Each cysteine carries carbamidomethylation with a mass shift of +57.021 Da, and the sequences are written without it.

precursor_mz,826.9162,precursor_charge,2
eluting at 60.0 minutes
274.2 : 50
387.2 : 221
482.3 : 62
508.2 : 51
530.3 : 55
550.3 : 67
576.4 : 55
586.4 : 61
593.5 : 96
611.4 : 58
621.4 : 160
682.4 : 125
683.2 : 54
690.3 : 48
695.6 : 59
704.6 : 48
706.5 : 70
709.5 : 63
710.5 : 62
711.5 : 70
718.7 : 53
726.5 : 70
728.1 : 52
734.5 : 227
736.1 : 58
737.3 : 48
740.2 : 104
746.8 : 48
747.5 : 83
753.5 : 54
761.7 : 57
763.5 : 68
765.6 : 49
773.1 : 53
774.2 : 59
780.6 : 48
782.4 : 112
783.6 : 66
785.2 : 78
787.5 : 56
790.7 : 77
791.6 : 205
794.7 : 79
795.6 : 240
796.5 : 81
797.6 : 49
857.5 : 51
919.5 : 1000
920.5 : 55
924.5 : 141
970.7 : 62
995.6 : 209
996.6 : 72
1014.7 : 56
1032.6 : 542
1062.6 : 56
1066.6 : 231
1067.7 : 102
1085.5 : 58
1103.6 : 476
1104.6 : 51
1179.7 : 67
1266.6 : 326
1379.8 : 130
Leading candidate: CLLYALN[Deamidated]GGVDEVTK
Confidence in the match: fairly high
PTMs: deamidation on N7; Formula: C72H117N17O25S; Calculated mass: 1651.8127 Da; Precursor mass error: +3.1 ppm; Matched intensity: 50%
Peak identities:
274.2 : 50 b2
387.2 : 221 b3
482.3 : 62 ?
508.2 : 51 ?
530.3 : 55 ?
550.3 : 67 b4
576.4 : 55 ?
586.4 : 61 ?
593.5 : 96 a5
611.4 : 58 ?
621.4 : 160 b5
682.4 : 125 ?
683.2 : 54 ?
690.3 : 48 ?
695.6 : 59 ?
704.6 : 48 ?
706.5 : 70 a6
709.5 : 63 ?
710.5 : 62 ?
711.5 : 70 ?
718.7 : 53 ?
726.5 : 70 ?
728.1 : 52 ?
734.5 : 227 b6
736.1 : 58 ?
737.3 : 48 ?
740.2 : 104 ?
746.8 : 48 ?
747.5 : 83 y7
753.5 : 54 ?
761.7 : 57 ?
763.5 : 68 ?
765.6 : 49 ?
773.1 : 53 ?
774.2 : 59 ?
780.6 : 48 ?
782.4 : 112 ?
783.6 : 66 ?
785.2 : 78 ?
787.5 : 56 ?
790.7 : 77 ?
791.6 : 205 ?
794.7 : 79 ?
795.6 : 240 ?
796.5 : 81 ?
797.6 : 49 ?
857.5 : 51 ?
919.5 : 1000 y9
920.5 : 55 y9 iso1
924.5 : 141 ?
970.7 : 62 ?
995.6 : 209 ?
996.6 : 72 ?
1014.7 : 56 ?
1032.6 : 542 y10
1062.6 : 56 b10
1066.6 : 231 ?
1067.7 : 102 ?
1085.5 : 58 y11-18
1103.6 : 476 y11
1104.6 : 51 y11 iso1
1179.7 : 67 ?
1266.6 : 326 y12
1379.8 : 130 y13

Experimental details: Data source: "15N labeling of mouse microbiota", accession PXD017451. Conditions of this sample: organism: Mus musculus gut microbiota; material: stool; treatment: 15N-labelled diet; mixture: labelled sample plus unlabelled day 0 reference. Proteins were digested with trypsin. Acquired on LTQ Orbitrap Elite with CID. Low-resolution MS/MS; allow 0.5 m/z on fragment masses.